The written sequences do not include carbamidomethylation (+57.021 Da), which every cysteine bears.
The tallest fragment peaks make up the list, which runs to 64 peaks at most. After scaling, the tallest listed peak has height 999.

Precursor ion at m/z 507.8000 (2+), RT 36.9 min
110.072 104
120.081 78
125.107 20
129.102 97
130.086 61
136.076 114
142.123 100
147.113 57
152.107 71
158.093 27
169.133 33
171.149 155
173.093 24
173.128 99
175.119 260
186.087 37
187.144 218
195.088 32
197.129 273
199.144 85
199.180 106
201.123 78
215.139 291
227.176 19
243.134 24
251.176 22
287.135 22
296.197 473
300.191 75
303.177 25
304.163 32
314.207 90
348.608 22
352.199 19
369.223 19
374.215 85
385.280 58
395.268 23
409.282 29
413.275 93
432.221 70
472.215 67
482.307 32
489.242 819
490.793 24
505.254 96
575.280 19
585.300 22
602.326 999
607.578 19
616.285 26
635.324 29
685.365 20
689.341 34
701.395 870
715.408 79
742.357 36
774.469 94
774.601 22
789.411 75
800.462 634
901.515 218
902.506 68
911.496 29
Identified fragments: y1 (175.119); y2 (304.163); y3 (432.221); y4 (489.242); y5 (602.326); y6 (701.395); y7 (800.462); y8 (901.515); b2 (215.139); b3 (314.207); b4 (413.275); y1-NH3 (158.093); y2-NH3 (287.135); y4-NH3 (472.215); y5-NH3 (585.300); b2-H2O (197.129); b3-H2O (296.197); b4-H2O (395.268); a2 (187.144); a4 (385.280); int(VV-CO) (171.149); int(TV-CO) (173.128); int(GQ) (186.087); int(VV) (199.144); int(TV) (201.123); int(TVV) (300.191)
Peptide call: LTVVLGQER
Est. probability: 0.99
Precursor error: -1.5 ppm
Intensity explained: 77%
Observed mass: 1013.585 Da

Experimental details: The biological source of the sample is Homo sapiens. Peptide fragmentation: HCD.